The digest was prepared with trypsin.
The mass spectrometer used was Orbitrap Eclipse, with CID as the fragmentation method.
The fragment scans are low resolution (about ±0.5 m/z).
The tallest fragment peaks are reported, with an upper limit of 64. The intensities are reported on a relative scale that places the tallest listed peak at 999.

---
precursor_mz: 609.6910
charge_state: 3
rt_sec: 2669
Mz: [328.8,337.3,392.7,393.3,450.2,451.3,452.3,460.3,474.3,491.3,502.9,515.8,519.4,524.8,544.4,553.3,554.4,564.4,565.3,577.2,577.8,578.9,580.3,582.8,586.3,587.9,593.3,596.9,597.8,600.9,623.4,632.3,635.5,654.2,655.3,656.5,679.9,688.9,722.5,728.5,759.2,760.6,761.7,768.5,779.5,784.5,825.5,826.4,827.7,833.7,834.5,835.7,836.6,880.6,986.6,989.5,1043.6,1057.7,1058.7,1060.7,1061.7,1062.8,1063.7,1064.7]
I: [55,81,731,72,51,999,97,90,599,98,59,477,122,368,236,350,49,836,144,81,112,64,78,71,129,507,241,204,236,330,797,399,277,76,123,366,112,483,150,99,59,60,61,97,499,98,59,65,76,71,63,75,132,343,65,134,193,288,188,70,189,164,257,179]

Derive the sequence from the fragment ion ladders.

The 3+ precursor at m/z 609.6910 corresponds to a neutral mass of 1826.051 Da.

Starting from water plus a proton (19.018), the y series reads from the C-terminus:
y1 451.3: +432.3 = K(+304.21)
y2 564.4: +113.1 = L/I
y3 635.5: +71.1 = A
y4 722.5: +87.0 = S
y5 779.5: +57.0 = G
y6 880.6: +101.1 = T
y7 1043.6: +163.0 = Y
MH+ minus the last y ion: 783.5 = an unassigned stretch

Starting from a proton (1.007), the b series reads from the N-terminus:
b2 519.4: +518.4 = possibly D + V, or L/I + T, after taking off the terminal +304.21
b3 656.5: +137.1 = H
b4 784.5: +128.0 = Q

So far the sequence reads {518.4}HQYTGSALK(+304.21), with masses in place of the unread parts. Any L could be I.

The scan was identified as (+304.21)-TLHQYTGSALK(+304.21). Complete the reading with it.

(+304.21)-TL weighs 518.339, for the gap of 518.4.
The peptide's calculated mass is 1826.055 Da.

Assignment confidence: 99%
Peak labels: 451.3 -> y1, 564.4 -> y2, 623.4 -> b9-H2O++, 392.7 -> b4++, 474.3 -> b5++, 587.9 -> b8-H2O++, 779.5 -> y5, 688.9 -> b10++, 515.8 -> b6-H2O++, 632.3 -> b9++, 524.8 -> b6++, 656.5 -> b3, 553.3 -> b7++, 880.6 -> y6, 635.5 -> y3, 544.4 -> b7-H2O++, 596.9 -> b8++, 1043.6 -> y7, 722.5 -> y4, 565.3 -> y2 13C, 586.3 -> y8++, 655.3 -> y9++, 519.4 -> b2, 679.9 -> b10-H2O++, 784.5 -> b4, 491.3 -> a2, 452.3 -> y1 13C, 328.8 -> b3++